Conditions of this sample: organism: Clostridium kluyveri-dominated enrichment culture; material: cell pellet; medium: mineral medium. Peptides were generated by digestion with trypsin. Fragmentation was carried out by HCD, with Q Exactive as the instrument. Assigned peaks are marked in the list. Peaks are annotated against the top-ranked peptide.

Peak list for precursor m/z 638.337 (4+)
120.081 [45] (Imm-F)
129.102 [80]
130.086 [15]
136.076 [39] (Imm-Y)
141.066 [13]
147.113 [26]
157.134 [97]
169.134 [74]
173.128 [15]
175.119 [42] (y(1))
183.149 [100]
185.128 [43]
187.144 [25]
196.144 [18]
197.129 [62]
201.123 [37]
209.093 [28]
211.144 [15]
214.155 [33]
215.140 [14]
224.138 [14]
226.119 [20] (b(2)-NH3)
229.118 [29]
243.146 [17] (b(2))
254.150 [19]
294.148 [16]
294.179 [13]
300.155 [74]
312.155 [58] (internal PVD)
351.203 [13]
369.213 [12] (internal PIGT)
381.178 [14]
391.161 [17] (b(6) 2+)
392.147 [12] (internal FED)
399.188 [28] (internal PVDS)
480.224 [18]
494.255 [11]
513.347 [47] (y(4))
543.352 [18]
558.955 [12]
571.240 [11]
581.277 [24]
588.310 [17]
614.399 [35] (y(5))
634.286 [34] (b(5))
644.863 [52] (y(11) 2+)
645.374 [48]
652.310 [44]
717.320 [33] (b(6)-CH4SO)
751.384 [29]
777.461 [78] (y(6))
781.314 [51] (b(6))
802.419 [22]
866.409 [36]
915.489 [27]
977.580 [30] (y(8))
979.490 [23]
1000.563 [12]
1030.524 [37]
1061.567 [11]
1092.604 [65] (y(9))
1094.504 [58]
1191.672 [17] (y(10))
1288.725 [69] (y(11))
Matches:
  NKFEDM[Oxidation]PIGTIPVDSIYTPIKR, probability 99%
Molecular formula: C115H184N28O35S
Matched intensity: 37%
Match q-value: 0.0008
Precursor neutral mass: 2549.319 Da
Residues the ladder does not order: N1-K2, F3-D5, P7-I11, S15-I16, P19-K21